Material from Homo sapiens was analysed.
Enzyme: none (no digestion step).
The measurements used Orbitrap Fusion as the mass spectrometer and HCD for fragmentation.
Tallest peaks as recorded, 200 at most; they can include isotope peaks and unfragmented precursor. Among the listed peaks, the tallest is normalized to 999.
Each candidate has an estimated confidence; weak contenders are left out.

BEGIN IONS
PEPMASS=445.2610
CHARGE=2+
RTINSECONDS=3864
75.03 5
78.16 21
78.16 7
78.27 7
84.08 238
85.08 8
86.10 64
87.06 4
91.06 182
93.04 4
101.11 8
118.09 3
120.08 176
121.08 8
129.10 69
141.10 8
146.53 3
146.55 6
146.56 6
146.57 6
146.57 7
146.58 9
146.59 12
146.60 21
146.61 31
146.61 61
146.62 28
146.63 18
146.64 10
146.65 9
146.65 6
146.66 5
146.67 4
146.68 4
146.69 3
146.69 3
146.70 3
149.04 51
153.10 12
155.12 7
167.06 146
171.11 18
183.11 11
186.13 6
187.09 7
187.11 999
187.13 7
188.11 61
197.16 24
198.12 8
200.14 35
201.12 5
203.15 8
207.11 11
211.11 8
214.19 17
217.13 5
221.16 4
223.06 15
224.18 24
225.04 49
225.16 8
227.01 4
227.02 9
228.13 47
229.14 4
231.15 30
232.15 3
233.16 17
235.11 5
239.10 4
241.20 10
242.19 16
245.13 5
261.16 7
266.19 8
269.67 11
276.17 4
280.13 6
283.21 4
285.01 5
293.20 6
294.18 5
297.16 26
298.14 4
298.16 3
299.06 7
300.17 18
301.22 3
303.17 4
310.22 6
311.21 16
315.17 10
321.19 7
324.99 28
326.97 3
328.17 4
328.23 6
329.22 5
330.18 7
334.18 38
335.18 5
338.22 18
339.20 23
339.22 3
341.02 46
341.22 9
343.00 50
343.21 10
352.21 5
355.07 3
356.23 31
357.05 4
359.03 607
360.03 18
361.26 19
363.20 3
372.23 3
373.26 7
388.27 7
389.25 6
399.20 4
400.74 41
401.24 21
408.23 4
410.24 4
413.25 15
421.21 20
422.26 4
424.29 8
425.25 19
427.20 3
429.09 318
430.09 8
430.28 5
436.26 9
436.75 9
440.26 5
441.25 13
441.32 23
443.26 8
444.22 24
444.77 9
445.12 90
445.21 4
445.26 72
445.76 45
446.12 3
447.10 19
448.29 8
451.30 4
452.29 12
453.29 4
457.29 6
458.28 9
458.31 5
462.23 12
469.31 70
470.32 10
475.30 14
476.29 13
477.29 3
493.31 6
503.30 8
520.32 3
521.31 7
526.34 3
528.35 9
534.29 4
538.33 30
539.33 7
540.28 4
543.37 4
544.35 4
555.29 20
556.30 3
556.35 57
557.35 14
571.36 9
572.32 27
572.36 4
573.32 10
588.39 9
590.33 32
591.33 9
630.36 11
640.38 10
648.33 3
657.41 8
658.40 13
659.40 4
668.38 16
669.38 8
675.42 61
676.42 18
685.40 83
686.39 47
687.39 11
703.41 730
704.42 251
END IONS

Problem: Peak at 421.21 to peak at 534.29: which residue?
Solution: The gap equals 113.08 and corresponds to leucine or isoleucine (L/I), which has a residue mass of 113.08.

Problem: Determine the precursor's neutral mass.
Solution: 888.507 Da, the result of (m/z minus 1.00728) times 2.

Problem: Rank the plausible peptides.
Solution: KLNISFPA (near certain)

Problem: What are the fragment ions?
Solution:
- 187.11: y2
- 703.41: b6
- 704.42: b6 iso1
- 84.08: K-NH3 immonium
- 120.08: F immonium
- 685.40: b6-H2O
- 445.26: precursor++
- 469.31: b4
- 86.10: L/I immonium
- 188.11: y2 iso1
- 675.42: a6
- 556.35: b5
- 228.13: int(LN)
- 445.76: precursor++ iso1
- 400.74: b7++
- 334.18: y3
- 200.14: int(LN-CO)
- 356.23: b3
- 538.33: b5-H2O
- 297.16: int(NIS-H2O)
- 224.18: b2-H2O
- 339.20: b3-NH3
- 441.32: a4
- 401.24: b7++ iso1
- 421.21: y4
- 676.42: a6 iso1
- 338.22: b3-H2O
- 214.19: a2
- 242.19: b2
- 557.35: b5 iso1
- 452.29: b4-NH3
- 462.23: int(NISF)
- 207.11: int(SF-CO)
- 269.67: b5-H2O++
- 183.11: int(IS-H2O)
- 470.32: b4 iso1
- 315.17: int(NIS)
- 343.21: b6-H2O++
- 436.75: precursor-NH3++
- 341.22: int(LNI)
- 436.26: precursor-H2O++
- 528.35: a5
- 121.08: F immonium iso1
- 225.16: b2-NH3
- 101.11: a1
- 85.08: K-NH3 immonium iso1
- 328.23: a3
- 235.11: int(SF)
- 201.12: int(IS)
- 352.21: b6++
- 217.13: int(FP-CO)
- 245.13: int(FP)
- 335.18: y3 iso1
- 534.29: y5
- 87.06: N immonium
- 453.29: b4-NH3 iso1
- 451.30: b4-H2O
- 229.14: int(LN) iso1
- 339.22: b3-H2O iso1
- 298.16: int(NIS-H2O) iso1
- 648.33: y6

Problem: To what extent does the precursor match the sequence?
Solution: Expected m/z 445.2607; deviation +0.6 ppm.